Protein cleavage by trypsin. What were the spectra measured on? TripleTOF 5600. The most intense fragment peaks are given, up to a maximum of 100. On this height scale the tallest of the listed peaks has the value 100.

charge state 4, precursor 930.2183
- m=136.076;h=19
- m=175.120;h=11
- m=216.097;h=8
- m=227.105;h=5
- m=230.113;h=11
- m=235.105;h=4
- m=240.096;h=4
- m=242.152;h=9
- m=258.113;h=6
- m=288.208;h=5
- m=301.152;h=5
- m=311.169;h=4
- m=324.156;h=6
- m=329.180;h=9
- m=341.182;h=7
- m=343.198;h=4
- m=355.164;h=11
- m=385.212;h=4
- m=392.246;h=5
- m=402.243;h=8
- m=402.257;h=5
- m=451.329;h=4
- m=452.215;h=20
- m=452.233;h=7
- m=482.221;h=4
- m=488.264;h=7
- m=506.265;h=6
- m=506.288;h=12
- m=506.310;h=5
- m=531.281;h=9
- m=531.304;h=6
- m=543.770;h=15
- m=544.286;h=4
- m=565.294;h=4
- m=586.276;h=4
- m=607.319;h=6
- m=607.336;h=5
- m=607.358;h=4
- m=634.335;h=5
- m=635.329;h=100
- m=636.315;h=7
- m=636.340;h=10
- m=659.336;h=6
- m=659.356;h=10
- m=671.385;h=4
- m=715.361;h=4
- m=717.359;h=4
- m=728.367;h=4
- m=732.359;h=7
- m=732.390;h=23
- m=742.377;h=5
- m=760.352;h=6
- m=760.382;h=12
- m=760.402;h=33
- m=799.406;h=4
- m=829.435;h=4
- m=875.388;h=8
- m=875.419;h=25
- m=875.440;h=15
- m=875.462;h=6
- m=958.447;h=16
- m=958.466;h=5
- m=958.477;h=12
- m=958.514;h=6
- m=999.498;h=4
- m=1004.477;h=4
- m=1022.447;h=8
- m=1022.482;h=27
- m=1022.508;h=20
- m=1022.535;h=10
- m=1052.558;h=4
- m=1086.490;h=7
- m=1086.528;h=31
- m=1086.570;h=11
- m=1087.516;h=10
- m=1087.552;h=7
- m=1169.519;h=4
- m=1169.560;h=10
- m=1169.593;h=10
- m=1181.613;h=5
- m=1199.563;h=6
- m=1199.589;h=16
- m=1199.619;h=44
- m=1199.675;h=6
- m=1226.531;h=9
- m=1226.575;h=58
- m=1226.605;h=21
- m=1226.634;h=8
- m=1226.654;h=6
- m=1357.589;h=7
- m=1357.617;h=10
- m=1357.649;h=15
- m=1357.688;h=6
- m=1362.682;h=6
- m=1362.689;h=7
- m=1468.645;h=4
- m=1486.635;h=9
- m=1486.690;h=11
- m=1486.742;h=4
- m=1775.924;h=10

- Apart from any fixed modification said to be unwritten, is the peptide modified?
  Yes, an iTRAQ 8-plex tag on the N-terminus.

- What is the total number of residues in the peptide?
  29 residues long.

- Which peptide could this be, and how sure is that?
  1) [iTRAQ8plex]-SNEPPEQLYATQLSQLQEMGFFDTQENIR: 99%

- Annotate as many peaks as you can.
  imm. Y at 136.076, y1 at 175.120, int SQ at 216.097, int EP at 227.105, int TQ at 230.113, int QL at 242.152, y2 at 288.208, int ATQ at 301.152, int QLS-H2O at 311.169, int EPP at 324.156, int QLS at 329.180, int TQL at 343.198, int PEQ at 355.164, y3-NH3 at 385.212, b1 at 392.246, y3 at 402.243, int PPEQ at 452.215, b2 at 506.288, y4 at 531.281, int PPEQL at 565.294, a3 at 607.336, b3 at 635.329, y5 at 659.356, b4-NH3 at 715.361, b4 at 732.390, y6-H2O at 742.377, y6 at 760.402, b5 at 829.435, y7 at 875.419, b6 at 958.477, y8-H2O at 1004.477, y8 at 1022.482, b7 at 1086.528, y9 at 1169.560, b8-H2O at 1181.613, b8 at 1199.619, y10 at 1226.575, y11 at 1357.617, b9 at 1362.682, y12-H2O at 1468.645, y12 at 1486.690, b13 at 1775.924

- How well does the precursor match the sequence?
  The calculated m/z is 930.2057, so the error is +13.6 ppm.

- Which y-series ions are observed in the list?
  y1, y2, y3, y4, y5, y6, y7, y8, y9, y10, y11 and y12.